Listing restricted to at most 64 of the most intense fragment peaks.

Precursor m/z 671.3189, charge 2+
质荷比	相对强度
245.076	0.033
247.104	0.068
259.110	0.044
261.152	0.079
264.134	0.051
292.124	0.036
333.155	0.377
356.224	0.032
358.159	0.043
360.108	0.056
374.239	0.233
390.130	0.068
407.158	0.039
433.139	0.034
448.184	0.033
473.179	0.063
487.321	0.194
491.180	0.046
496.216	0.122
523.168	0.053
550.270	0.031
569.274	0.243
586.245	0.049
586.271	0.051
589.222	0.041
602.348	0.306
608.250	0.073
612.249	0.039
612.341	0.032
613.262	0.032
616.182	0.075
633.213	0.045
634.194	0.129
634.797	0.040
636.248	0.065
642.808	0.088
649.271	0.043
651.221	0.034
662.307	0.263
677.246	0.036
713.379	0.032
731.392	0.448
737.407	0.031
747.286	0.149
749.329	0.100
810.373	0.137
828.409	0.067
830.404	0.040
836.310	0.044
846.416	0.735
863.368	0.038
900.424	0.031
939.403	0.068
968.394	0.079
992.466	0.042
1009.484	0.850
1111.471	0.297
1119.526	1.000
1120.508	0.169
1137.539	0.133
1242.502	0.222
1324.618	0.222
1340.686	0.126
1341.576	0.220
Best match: GFQYDEDLLNK - 99%
Chemical formula: C60H88N14O21 | Calculated mass: 1340.6248 Da | Precursor error: -1.2 ppm | Intensity explained: 65% | Cleavages seen: 9 of 10 | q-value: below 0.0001 | Protein match: Nuclear protein STH1/NPS1 (STH1, P32597) | Protein positions: 107-117 | Organism: Saccharomyces cerevisiae | Precursor neutral mass: 1340.623 Da
Peak labels: 245.08 DE internal, 261.15 y2, 333.16 b3, 358.16 EDL internal, 374.24 y3, 407.16 QYD internal, 487.32 y4, 496.22 b4, 523.17 YDED internal, 569.27 y9^2, 602.35 y5, 642.81 y10^2, 662.31 precursor-18^2, 713.38 y6-18, 731.39 y6, 828.41 y7-18, 846.42 y7, 968.39 b8, 992.47 y8-17, 1009.48 y8, 1119.53 y9-18, 1120.51 y9-17, 1137.54 y9

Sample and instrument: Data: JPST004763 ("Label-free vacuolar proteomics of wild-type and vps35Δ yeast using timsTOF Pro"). The origin of the sample is Saccharomyces cerevisiae. Sample details: strain: BY4741; material: isolated vacuoles; genotype: vps35 deletion; time: stationary phase. The enzyme used for digestion was trypsin. These spectra were measured on timsTOF Pro.